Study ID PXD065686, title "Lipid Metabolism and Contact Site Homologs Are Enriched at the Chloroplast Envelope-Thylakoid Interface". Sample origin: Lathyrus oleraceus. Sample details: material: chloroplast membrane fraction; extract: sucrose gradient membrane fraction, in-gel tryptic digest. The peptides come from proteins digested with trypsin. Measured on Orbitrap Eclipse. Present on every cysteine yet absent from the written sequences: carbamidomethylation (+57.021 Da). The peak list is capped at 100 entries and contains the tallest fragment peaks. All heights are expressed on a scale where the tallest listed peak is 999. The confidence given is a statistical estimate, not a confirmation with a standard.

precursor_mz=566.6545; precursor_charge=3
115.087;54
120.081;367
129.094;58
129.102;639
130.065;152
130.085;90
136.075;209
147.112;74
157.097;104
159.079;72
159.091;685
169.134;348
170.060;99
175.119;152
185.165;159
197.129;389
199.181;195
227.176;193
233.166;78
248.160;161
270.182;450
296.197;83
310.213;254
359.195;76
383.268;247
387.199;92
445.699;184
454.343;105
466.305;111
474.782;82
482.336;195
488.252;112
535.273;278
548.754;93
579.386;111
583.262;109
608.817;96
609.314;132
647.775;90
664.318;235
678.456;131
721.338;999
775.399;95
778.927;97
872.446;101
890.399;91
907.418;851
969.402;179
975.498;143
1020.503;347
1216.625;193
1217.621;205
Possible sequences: {"GVLLVPVIWGEGTETK": "99%"}
PTMs: none | Formula: C79H128N18O23 | Calculated monoisotopic mass: 1696.9400 Da | Precursor error: +1.0 ppm | Protein match: Protein LOW PSII ACCUMULATION 1 (KIW84_030999, A0A9D5B016) | Location: 322-337 | Protein's organism: Pisum sativum | Measured neutral mass: 1696.942 Da
Labelled peaks: a2 129.102; y1-NH3 130.085; y1 147.112; b2 157.097; internal-GT 159.079; imm(W) 159.091; internal-VP-CO 169.134; internal-VP 197.129; internal-LL-CO 199.181; internal-LL 227.176; y2 248.160; b3 270.182; internal-VPV 296.197; internal-LVP 310.213; y3-H2O 359.195; b4 383.268; y8-NH3^2 445.699; a5 454.343; b5 482.336; y5 535.273; b6 579.386; y11^2 608.817; y11^2 13C 609.314; y6 664.318; b7 678.456; y7 721.338; y8-NH3 890.399; y8 907.418; y9 1020.503; y11 1216.625; y11 13C 1217.621